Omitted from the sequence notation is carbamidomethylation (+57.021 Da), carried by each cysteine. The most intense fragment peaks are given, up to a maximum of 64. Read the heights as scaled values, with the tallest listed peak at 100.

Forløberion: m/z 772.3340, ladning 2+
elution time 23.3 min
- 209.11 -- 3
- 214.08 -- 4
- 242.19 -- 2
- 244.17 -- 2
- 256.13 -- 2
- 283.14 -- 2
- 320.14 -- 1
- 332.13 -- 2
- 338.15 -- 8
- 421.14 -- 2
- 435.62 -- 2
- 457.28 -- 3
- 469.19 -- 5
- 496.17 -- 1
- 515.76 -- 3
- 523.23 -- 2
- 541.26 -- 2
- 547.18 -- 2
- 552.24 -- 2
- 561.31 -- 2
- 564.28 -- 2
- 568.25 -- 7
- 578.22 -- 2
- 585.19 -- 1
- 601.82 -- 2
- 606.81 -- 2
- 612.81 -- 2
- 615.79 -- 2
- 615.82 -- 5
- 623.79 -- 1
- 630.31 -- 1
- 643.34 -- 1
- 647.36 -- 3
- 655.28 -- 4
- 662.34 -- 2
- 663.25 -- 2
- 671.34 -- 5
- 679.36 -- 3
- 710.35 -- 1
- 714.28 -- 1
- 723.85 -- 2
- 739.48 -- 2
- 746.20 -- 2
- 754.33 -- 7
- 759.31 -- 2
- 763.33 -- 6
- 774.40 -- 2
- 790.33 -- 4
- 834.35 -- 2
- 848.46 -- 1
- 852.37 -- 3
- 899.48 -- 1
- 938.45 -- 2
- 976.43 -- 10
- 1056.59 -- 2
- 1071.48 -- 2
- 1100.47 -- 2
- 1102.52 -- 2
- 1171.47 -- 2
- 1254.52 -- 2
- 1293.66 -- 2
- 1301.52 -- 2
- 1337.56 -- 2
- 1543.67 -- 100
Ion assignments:
m/z 209.11: b2+
m/z 244.17: y2+
m/z 320.14: b3-H2O+
m/z 338.15: b3+
m/z 469.19: b4+
m/z 547.18: internal-CQEE
m/z 568.25: b5+
m/z 630.31: y5+
m/z 754.33: b6+
m/z 763.33: p-H2O++
m/z 790.33: y6+
m/z 976.43: y7+
m/z 1171.47: b9+
m/z 1543.67: p+
Peptide call: HAEMVWCQEEPK - secure, 99%
Elemental formula: C66H98N18O21S2 | Monoisotopic mass: 1542.6595 Da | Error: -3.9 ppm | Bonds covered: 8 of 11 | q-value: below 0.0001 | Protein match: 2-oxoglutarate dehydrogenase E1 component (sucA, Q57AX5) | Observed mass: 1542.653 Da

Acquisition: The sample was prepared from Brucella abortus. The sample: material: cell lysate; extract: Strep-tag affinity pull-down of MpcA (MagStrep XT beads). The proteins had been digested by trypsin. The experiment used timsTOF Pro as its mass spectrometer.